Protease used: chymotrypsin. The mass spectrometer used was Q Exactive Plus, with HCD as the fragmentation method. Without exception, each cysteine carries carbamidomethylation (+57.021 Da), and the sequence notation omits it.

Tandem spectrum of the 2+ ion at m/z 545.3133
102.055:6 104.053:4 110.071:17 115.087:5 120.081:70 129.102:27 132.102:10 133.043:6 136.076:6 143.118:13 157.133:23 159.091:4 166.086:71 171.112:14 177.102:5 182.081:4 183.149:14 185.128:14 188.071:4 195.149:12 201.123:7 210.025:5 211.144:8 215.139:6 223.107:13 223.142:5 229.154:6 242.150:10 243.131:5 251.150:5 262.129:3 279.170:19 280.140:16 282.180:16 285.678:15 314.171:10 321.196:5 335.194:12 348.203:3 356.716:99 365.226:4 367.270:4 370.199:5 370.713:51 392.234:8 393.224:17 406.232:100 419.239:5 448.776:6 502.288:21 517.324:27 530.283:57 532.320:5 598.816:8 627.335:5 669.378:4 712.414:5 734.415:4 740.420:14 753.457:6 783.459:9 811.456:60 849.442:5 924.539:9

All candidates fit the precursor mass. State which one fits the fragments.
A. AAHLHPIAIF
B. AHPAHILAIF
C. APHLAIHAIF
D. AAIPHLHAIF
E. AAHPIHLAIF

Option A, AAHLHPIAIF.

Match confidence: 0.99
Fragment assignments: 110.071 [immonium H]; 115.087 [a2]; 120.081 [immonium F]; 157.133 [int IA-CO]; 166.086 [y1]; 183.149 [int PI-CO]; 185.128 [int IA]; 211.144 [int PI]; 251.150 [int HL]; 262.129 [b3-H2O]; 279.170 [y2]; 280.140 [b3]; 282.180 [int PIA]; 314.171 [b6²⁺]; 348.203 [int LHP]; 365.226 [a4]; 370.713 [b7²⁺]; 393.224 [b4]; 406.232 [b8²⁺]; 419.239 [int HPIA]; 502.288 [a5]; 530.283 [b5]; 627.335 [b6]; 740.420 [b7]; 783.459 [a8]; 811.456 [b8]; 924.539 [b9]